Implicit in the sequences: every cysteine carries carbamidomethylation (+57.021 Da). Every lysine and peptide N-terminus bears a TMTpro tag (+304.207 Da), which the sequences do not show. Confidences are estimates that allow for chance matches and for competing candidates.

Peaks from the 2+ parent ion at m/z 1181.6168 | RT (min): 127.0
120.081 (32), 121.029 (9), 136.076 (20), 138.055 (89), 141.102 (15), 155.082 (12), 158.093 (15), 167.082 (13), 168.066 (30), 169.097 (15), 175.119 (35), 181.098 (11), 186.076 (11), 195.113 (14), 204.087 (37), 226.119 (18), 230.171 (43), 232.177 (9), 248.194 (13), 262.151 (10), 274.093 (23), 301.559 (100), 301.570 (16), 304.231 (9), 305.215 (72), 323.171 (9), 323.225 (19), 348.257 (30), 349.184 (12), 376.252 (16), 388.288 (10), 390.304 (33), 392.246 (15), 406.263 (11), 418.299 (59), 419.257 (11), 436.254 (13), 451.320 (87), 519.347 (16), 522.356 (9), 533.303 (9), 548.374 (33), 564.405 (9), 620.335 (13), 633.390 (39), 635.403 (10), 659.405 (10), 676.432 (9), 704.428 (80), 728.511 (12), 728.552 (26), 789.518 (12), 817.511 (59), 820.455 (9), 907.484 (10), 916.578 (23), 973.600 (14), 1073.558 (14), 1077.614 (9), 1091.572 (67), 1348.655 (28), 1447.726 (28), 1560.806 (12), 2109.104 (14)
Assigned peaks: y1 +R at 175.12, y2 +S at 262.15, y3 +S at 349.18, y5 +AL at 533.30, y6 +S at 620.34, y8 +SL at 820.46, y9 +S at 907.48, y11 +PS at 1091.57, b1 +L at 418.30, b2 +T at 519.35, b3 +N at 633.39, b4 +A at 704.43, b5 +L at 817.51, b6 +V at 916.58, b7 +G at 973.60, y1-NH3 at 158.09, y11-H2O at 1073.56, y14-H3PO4 at 1348.66, y15-H3PO4 at 1447.73, y16-H3PO4 at 1560.81, a1 at 390.30, a4 at 676.43, a5 at 789.52, cleaved tag at 305.22
Top hit: LTNALVGMS[+79.9663]PSSSLSALSSR
ID confidence: 90%
Alternative assignments: -
Modifications: phosphorylation on S9 | Chemical formula: C90[13C]7H170N25[15N]2O36PS | Calculated mass: 2361.1936 Da | Error: +10.8 ppm | Explained intensity: 43% | Species: Mus musculus | Neutral mass: 2361.219 Da | Order taken from the database: M8-S9, P10-S11, S13-L14, A16-L17

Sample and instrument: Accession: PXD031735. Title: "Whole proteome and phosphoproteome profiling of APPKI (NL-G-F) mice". This sample is of Mus musculus origin. Experimental condition: material: brain. Protease: trypsin. Instrument used: Q Exactive HF. Fragmentation used: HCD.